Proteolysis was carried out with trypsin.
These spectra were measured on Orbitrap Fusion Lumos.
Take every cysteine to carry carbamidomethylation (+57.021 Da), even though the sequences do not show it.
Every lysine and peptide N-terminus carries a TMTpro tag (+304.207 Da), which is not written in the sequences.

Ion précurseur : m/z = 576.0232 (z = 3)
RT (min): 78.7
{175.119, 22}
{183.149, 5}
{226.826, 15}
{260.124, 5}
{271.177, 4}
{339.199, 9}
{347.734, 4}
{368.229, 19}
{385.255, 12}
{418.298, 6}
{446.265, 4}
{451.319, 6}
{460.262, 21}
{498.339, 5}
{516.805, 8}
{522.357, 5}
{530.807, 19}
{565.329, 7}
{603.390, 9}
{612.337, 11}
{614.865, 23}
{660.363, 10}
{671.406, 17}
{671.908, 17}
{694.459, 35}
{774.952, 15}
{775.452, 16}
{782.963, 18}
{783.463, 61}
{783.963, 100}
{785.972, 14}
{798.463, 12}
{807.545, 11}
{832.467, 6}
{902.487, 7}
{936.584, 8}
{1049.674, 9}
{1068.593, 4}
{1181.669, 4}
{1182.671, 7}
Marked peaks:
175.119  y1
385.255  y3
498.339  y4
694.459  y6
347.734  y6^2
807.545  y7
936.584  y8
1049.674  y9
603.390  y10^2
339.199  b3^2
460.262  b5^2
516.805  b6^2
565.329  b7^2
614.865  b8^2
671.406  b9^2
271.177  y2-NH3
368.229  y3-NH3
660.363  b3-NH3
902.487  b5-NH3
671.908  b9^2+i
Candidates, best first:
1. SERIEIPVLPLR, probability 99%
Mods: only the fixed ones | Monoisotopic mass: 1725.0473 Da | Error: +0.2 ppm | Share of listed intensity explained: 44% | Backbone bonds with an ion: 9 of 11 | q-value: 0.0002